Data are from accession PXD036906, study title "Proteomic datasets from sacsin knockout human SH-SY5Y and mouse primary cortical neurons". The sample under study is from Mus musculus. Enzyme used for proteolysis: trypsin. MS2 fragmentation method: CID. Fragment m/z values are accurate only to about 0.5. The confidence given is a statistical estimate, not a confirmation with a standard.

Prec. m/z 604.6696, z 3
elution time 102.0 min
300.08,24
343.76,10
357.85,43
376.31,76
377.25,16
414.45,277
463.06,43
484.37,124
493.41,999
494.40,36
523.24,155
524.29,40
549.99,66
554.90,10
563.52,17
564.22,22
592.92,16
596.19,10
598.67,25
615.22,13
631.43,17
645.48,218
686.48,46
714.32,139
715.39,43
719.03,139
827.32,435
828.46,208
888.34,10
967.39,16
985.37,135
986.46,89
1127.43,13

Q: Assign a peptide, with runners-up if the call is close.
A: [TMT6plex]-NGDVVIPSDYFK[TMT6plex], confident, 99%

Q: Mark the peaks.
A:
- b5 2+, 357.85
- y1, 376.31
- y1 13C, 377.25
- b6 2+, 414.45
- b7 2+, 463.06
- y6-H2O 2+, 484.37
- y6 2+, 493.41
- y2, 523.24
- y2 13C, 524.29
- y7 2+, 549.99
- b9 2+, 564.22
- precursor-H2O 3+, 598.67
- b4, 615.22
- b10 2+, 645.48
- y3, 686.48
- b5, 714.32
- b5 13C, 715.39
- b11 2+, 719.03
- b6, 827.32
- b6 13C, 828.46
- y6, 985.37
- y6 13C, 986.46

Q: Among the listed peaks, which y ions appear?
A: y1, y2, y3, y6 and y7.

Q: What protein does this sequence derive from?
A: Neogenin (Neo1, P97798), residues 388 to 399.